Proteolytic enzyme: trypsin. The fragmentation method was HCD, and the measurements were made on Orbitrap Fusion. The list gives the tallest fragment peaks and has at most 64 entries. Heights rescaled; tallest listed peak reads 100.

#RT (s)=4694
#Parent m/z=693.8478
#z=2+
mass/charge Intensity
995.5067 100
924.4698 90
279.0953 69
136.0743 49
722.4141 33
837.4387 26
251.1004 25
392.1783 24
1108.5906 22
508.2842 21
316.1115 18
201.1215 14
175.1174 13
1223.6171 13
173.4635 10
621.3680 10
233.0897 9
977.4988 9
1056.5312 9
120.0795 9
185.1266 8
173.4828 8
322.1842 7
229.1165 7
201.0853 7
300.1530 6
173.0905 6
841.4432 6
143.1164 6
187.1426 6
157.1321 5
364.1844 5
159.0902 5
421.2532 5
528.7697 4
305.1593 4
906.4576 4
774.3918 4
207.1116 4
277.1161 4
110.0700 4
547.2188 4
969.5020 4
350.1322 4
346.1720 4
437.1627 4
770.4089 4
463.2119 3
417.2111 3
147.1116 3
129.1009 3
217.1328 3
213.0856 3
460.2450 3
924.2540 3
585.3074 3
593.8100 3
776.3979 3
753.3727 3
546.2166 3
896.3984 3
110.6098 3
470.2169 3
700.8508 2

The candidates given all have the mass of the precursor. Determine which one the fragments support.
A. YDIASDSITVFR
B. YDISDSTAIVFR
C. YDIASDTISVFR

Choice C (YDIASDTISVFR). b and y ions matched in the spectrum: 12 for A, 8 for B and 14 for C.

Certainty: almost certain, 99%
Fragment ions: [(175.1174, "y1+"), (322.1842, "y2+"), (421.2532, "y3+"), (508.2842, "y4+"), (621.3680, "y5+"), (722.4141, "y6+"), (837.4387, "y7+"), (924.4698, "y8+"), (995.5067, "y9+"), (1108.5906, "y10+"), (1223.6171, "y11+"), (279.0953, "b2+"), (392.1783, "b3+"), (463.2119, "b4+"), (305.1593, "y2-NH3+"), (906.4576, "y8-H2O+"), (977.4988, "y9-H2O+"), (251.1004, "a2+"), (364.1844, "a3+"), (157.1321, "internal IA-CO"), (185.1266, "internal IA"), (201.1215, "internal IS"), (229.1165, "internal DI"), (300.1530, "internal DIA"), (120.0795, "Imm-F"), (136.0743, "Imm-Y")]